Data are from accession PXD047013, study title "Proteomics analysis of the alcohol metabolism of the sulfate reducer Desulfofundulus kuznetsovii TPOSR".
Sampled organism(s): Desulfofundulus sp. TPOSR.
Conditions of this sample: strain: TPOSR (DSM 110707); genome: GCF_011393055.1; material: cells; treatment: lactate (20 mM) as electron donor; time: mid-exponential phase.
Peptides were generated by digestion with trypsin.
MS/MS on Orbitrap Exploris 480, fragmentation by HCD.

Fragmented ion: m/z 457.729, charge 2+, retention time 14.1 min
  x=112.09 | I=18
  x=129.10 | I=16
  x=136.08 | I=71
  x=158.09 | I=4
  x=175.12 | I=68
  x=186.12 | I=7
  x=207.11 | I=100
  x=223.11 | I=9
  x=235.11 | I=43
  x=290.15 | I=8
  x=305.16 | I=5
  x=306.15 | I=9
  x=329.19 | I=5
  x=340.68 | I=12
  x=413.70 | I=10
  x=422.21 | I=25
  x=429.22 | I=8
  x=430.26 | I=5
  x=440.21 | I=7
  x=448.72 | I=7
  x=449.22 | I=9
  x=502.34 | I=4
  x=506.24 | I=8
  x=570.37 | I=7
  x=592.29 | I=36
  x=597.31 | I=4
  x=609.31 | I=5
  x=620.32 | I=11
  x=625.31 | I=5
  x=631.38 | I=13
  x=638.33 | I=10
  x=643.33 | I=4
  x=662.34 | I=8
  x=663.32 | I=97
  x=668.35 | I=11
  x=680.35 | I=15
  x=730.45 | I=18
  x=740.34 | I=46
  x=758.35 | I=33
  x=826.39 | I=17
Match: AYAYRDR
Assignment confidence: very high
PTMs: none; Chemical formula: C40H59N13O12; Calculated monoisotopic mass: 913.4406 Da; Matched intensity: 79%; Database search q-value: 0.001; Observed mass: 913.443 Da
Labelled peaks: 112.09 imm(R-NH3), 136.08 imm(Y), 158.09 y1-NH3, 175.12 y1, 207.11 a2, 235.11 b2, 290.15 y2, 305.16 y4 2+, 306.15 b3, 340.68 y5 2+, 413.70 y6-NH3 2+, 422.21 y6 2+, 429.22 y3-NH3, 448.72 precursor-H2O 2+, 449.22 precursor-NH3 2+, 506.24 internal AYRD, 592.29 y4-NH3, 609.31 y4, 625.31 b5, 662.34 y5-H2O, 663.32 y5-NH3, 680.35 y5, 740.34 b6, 826.39 y6-NH3